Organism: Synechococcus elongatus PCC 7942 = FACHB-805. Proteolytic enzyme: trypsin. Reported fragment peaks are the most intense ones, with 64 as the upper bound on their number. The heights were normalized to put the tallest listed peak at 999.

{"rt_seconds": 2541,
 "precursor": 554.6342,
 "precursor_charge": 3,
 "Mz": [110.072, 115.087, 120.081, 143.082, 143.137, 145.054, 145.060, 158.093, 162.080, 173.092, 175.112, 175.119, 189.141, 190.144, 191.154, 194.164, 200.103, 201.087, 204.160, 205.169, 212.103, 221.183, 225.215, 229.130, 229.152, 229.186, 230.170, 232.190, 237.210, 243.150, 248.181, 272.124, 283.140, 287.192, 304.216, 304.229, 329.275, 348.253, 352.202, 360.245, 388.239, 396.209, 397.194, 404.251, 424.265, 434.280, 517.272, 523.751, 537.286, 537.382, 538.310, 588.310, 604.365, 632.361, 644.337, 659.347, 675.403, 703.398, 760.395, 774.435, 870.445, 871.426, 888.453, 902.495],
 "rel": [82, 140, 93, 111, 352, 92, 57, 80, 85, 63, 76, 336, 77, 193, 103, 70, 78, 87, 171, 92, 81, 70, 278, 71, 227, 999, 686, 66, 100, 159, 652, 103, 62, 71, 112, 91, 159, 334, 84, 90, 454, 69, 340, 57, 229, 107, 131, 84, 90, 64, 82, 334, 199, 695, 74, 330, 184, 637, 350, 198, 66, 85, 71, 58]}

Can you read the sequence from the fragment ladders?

The precursor's neutral mass is 1660.881 Da, given m/z 554.6342 and charge 3+.

y series, C-terminal residue first, counted from water plus a proton (19.018):
y1 175.119: +156.101 = R
y 517.272: +342.153 = an unassigned stretch
y 588.310: +71.038 = A
y 659.347: +71.037 = A
y 760.395: +101.048 = T
y 888.453: +128.058 = Q
Taking the last y ion from MH+ leaves 773.44 = an unassigned stretch

b series, N-terminal end first, starting from the mass of a proton (1.007):
b1 287.192: +286.185 = G with the terminal +229.16
b2 388.239: +101.047 = T
b4 632.361: +244.122 = a gap that may be F + P, or L/I + M (this step gives no order)
b5 703.398: +71.037 = A
b6 774.435: +71.037 = A
b7 902.495: +128.060 = Q

That gives [TMT6plex]-GT<244.122>AAQTAA<342.153>R; these steps do not settle the rest.

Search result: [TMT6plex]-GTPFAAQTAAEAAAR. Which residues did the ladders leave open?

Gap 244.122 -> PF (244.121)
Gap 342.153 -> EAAA (342.154)
Its calculated mass is 1660.874 Da, and the precursor gives 1660.881.

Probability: 99%
Identified fragments: F immonium 120.081, y1-NH3 158.093, y1 175.119, y2-NH3 229.130, whole tag 230.170, int. AAE 272.124, b1 287.192, a2 360.245, b2 388.239, y5 517.272, y6 588.310, a4 604.365, b4 632.361, y7 659.347, a5 675.403, b5 703.398, y8 760.395, b6 774.435, y9-H2O 870.445, y9-NH3 871.426, y9 888.453, b7 902.495